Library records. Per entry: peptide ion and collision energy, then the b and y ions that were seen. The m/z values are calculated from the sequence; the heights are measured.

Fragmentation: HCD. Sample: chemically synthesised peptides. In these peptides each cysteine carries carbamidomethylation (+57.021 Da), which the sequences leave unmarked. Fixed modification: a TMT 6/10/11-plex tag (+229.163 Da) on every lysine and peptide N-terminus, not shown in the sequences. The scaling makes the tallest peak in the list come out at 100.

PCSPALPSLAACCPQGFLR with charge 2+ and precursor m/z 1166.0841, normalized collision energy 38
175.119 [34%](y1) 288.203 [5%](y2) 327.223 [3%](b1) 435.271 [3%](y3) 487.254 [67%](b2)
492.293 [12%](y4) 574.286 [83%](b3) 620.352 [2%](y5) 671.338 [5%](b4) 717.404 [26%](y6)
738.858 [2%](y13^2+) 742.376 [100%](b5) 855.460 [93%](b6) 877.435 [12%](y7) 952.512 [2%](b7)
1037.466 [6%](y8) 1039.544 [9%](b8) 1108.503 [10%](y9) 1152.628 [8%](b9) 1179.540 [12%](y10)
1223.666 [7%](b10) 1292.624 [4%](y11) 1294.703 [5%](b11) 1379.656 [7%](y12) 1454.733 [3%](b12)
1476.709 [51%](y13) 1589.793 [7%](y14) 1614.764 [3%](b13) 1757.883 [15%](y16) 1844.915 [2%](y17)

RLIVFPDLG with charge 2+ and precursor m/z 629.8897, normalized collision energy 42
189.123 [16%](y2) 356.258 [25%](b4^2+) 386.271 [18%](b1) 401.203 [12%](y4) 429.792 [41%](b5^2+)
478.318 [10%](b6^2+) 499.355 [10%](b2) 535.832 [100%](b7^2+) 548.271 [5%](y5) 612.439 [50%](b3)
711.508 [38%](b4) 858.576 [24%](b5) 1070.656 [25%](b7)

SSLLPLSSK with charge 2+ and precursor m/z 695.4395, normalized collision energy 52
317.202 [41%](b1) 404.234 [100%](b2) 463.308 [9%](y2) 517.318 [36%](b3) 550.340 [11%](y3)
630.402 [10%](b4) 663.424 [3%](y4) 760.477 [6%](y5)

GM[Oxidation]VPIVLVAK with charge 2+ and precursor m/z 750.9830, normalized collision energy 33
287.192 [16%](b1) 376.276 [62%](y1) 434.227 [47%](b2) 447.313 [76%](y2) 484.839 [3%](y7^2+)
533.295 [88%](b3) 546.381 [43%](y3) 630.348 [3%](b4) 659.465 [45%](y4) 758.534 [29%](y5)
842.501 [17%](b6) 871.618 [6%](y6) 955.585 [13%](b7) 968.671 [100%](y7) 1054.653 [11%](b8)
1067.739 [9%](y8) 1125.690 [6%](b9)

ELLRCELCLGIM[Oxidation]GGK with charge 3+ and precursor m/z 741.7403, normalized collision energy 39
319.181 [6%](y4^2+) 359.213 [27%](b1) 371.245 [9%](b4^2+) 376.276 [47%](y1) 433.297 [24%](y2)
451.260 [6%](b5^2+) 472.297 [15%](b2) 490.319 [92%](y3) 515.781 [35%](b6^2+) 572.323 [16%](b7^2+)
585.381 [16%](b3) 637.354 [16%](y4) 652.339 [61%](b8^2+) 708.881 [32%](b9^2+) 737.391 [100%](b10^2+)
750.438 [4%](y5) 793.933 [26%](b11^2+) 807.460 [7%](y6) 901.513 [14%](b5) 1030.555 [8%](b6)
1143.639 [5%](b7) 1473.776 [7%](b10)

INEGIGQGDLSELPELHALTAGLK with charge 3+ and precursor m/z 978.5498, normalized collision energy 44
343.254 [53%](b1) 376.276 [75%](y1) 457.297 [34%](b2) 489.360 [14%](y2) 546.381 [45%](y3)
586.340 [43%](b3) 617.418 [39%](y4) 643.361 [100%](b4) 718.466 [41%](y5) 756.445 [81%](b5)
813.467 [29%](b6) 831.550 [27%](y6) 902.587 [26%](y7) 941.525 [29%](b7) 998.547 [10%](b8)
1016.531 [2%](b17^2+) 1039.646 [6%](y8) 1113.574 [66%](b9) 1226.658 [9%](b10) 1313.690 [10%](b11)
1378.826 [3%](y11) 1442.732 [15%](b12) 1555.817 [5%](b13)

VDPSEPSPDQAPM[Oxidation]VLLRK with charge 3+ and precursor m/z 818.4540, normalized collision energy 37
329.239 [17%](b1) 376.276 [10%](y1) 379.776 [1%](y4^2+) 429.310 [2%](y5^2+) 444.266 [100%](b2)
532.377 [2%](y2) 541.318 [2%](b3) 551.354 [4%](y7^2+) 586.873 [1%](y8^2+) 628.350 [7%](b4)
645.461 [2%](y3) 650.902 [8%](y9^2+) 756.942 [4%](y11^2+) 757.393 [39%](b5) 758.545 [3%](y4)
848.984 [8%](y13^2+) 854.446 [2%](b6) 857.613 [2%](y5) 941.478 [16%](b7) 1005.548 [9%](y16^2+)
1063.062 [1%](y17^2+) 1101.702 [4%](y7) 1153.557 [13%](b9) 1172.739 [1%](y8) 1281.616 [3%](b10)
1352.653 [4%](b11) 1512.877 [1%](y11)

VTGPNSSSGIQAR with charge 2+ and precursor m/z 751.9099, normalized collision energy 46
175.119 [100%](y1) 246.156 [21%](y2) 329.239 [93%](b1) 374.215 [13%](y3) 430.286 [47%](b2)
487.299 [70%](y4) 544.320 [16%](y5) 584.361 [1%](b4) 631.352 [16%](y6) 698.403 [32%](b5)
718.384 [16%](y7) 785.435 [12%](b6) 805.416 [15%](y8) 872.468 [9%](b7) 919.459 [8%](y9)
959.500 [11%](b8) 1016.521 [39%](b9) 1073.533 [21%](y11) 1129.605 [2%](b10) 1174.581 [24%](y12)

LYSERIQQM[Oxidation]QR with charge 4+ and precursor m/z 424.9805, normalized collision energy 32
175.119 [14%](y1) 303.178 [11%](y2) 439.750 [5%](b5^2+) 450.213 [7%](y3) 488.261 [11%](y7^2+)
506.318 [29%](b2) 552.783 [9%](y8^2+) 560.322 [7%](b7^2+) 578.271 [5%](y4) 596.299 [100%](y9^2+)
624.351 [5%](b8^2+) 706.330 [5%](y5) 819.414 [4%](y6)

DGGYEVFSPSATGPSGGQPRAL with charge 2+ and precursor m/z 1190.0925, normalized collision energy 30
345.197 [100%](b1) 456.293 [40%](y4) 459.240 [20%](b3) 622.303 [40%](b4) 751.346 [100%](b5)
850.414 [80%](b6) 939.501 [20%](y10) 997.483 [80%](b7) 1040.548 [20%](y11) 1084.515 [80%](b8)
1181.568 [80%](b9) 1295.670 [80%](y14) 1382.702 [40%](y15) 1529.771 [40%](y16)

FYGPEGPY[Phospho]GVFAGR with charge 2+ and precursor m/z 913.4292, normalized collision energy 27
175.119 [19%](y1) 232.140 [26%](y2) 303.178 [20%](y3) 377.239 [81%](b1) 450.246 [23%](y4)
540.302 [81%](b2) 549.314 [4%](y5) 597.323 [56%](b3) 606.336 [6%](y6) 725.314 [9%](y13^2+)
823.419 [96%](b5) 880.440 [26%](b6) 946.418 [22%](y8) 1003.440 [100%](y9) 1229.535 [26%](y11)
1286.557 [42%](y12) 1376.613 [15%](b10) 1449.620 [40%](y13) 1523.681 [10%](b11) 1594.718 [8%](b12)
1651.740 [9%](b13)

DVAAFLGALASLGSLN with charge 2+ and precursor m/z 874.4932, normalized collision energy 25
133.061 [10%](y1) 246.145 [26%](y2) 333.177 [5%](y3) 390.198 [28%](y4) 444.266 [8%](b2)
503.282 [23%](y5) 515.303 [10%](b3) 586.340 [33%](b4) 590.314 [36%](y6) 661.352 [26%](y7)
733.408 [49%](b5) 774.436 [15%](y8) 846.492 [67%](b6) 902.494 [8%](y10) 903.514 [28%](b7)
974.551 [100%](b8) 1087.635 [64%](b9) 1158.672 [64%](b10) 1245.704 [26%](b11) 1358.788 [10%](b12)
1415.810 [5%](b13)

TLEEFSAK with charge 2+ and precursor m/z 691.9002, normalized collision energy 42
331.218 [100%](b1) 376.276 [86%](y1) 444.302 [47%](b2) 447.313 [52%](y2) 534.345 [69%](y3)
573.345 [74%](b3) 681.413 [51%](y4) 702.387 [95%](b4) 810.456 [37%](y5) 849.456 [37%](b5)
936.488 [28%](b6) 939.498 [24%](y6) 1007.525 [12%](b7) 1052.583 [19%](y7)

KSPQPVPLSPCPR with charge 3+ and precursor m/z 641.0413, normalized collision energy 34
175.119 [5%](y1) 272.172 [7%](y2) 294.218 [3%](b1^2+) 337.734 [13%](b2^2+) 386.260 [2%](b3^2+)
413.716 [9%](y7^2+) 450.289 [100%](b4^2+) 498.816 [23%](b5^2+) 529.255 [8%](y4) 548.350 [75%](b6^2+)
587.428 [3%](b1) 596.876 [1%](b7^2+) 616.287 [9%](y5) 653.418 [5%](b8^2+) 674.460 [4%](b2)
696.934 [6%](b9^2+) 729.371 [4%](y6) 825.476 [2%](b11^2+) 826.424 [68%](y7) 874.003 [1%](b12^2+)
899.571 [8%](b4) 925.492 [3%](y8) 1022.545 [20%](y9) 1095.693 [3%](b6) 1247.656 [2%](y11)